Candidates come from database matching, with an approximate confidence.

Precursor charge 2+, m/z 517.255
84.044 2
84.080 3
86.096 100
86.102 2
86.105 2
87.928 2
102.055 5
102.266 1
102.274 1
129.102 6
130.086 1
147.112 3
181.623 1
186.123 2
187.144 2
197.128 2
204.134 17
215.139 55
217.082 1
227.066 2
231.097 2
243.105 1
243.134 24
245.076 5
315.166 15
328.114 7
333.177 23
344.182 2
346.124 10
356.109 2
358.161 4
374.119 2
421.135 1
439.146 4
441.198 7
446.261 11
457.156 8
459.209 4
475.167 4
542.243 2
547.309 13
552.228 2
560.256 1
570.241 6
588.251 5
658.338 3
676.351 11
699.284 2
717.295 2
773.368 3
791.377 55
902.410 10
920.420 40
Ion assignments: 147.112 is y1, 204.134 is y2, 333.177 is y3, 446.261 is y4, 547.309 is y5, 676.351 is y6, 791.377 is y7, 920.420 is y8, 243.134 is b2, 358.161 is b3, 588.251 is b5, 129.102 is y1-18, 130.086 is y1-17, 186.123 is y2-18, 315.166 is y3-18, 658.338 is y6-18, 773.368 is y7-18, 902.410 is y8-18, 570.241 is b5-18, 215.139 is a2, 560.256 is a5, 217.082 is int ED-28, 227.066 is int ED-18, 231.097 is int ET, 245.076 is int ED, 328.114 is int DET-18, 344.182 is int ETI, 346.124 is int DET, 356.109 is int EDE-18, 374.119 is int EDE, 459.209 is int DETI, 475.167 is int EDET, 84.044 is immonium E-18, 84.080 is immonium K-17, 86.096 is immonium L/I, 102.055 is immonium E
Proposed sequence: IEDETIEGK 0.99
PTMs: none
Elemental formula: C43H72N10O19
Share of listed intensity explained: 92%
Bonds covered: 8 of 8
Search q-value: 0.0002
Measured neutral mass: 1032.495 Da

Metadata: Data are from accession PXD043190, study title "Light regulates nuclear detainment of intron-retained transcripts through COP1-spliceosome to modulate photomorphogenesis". The origin of the sample is Arabidopsis thaliana. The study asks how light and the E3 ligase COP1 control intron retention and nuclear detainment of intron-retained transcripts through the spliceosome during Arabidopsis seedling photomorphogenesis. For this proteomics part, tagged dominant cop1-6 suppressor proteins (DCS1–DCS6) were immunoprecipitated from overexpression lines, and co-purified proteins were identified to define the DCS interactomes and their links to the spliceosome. The sample: genotype: DCS3 overexpression (HA tag); treatment: immunoprecipitation bait DCS3 (HA tag). Proteins were subjected to digestion with trypsin. Fragmentation: HCD; instrument: Orbitrap Fusion.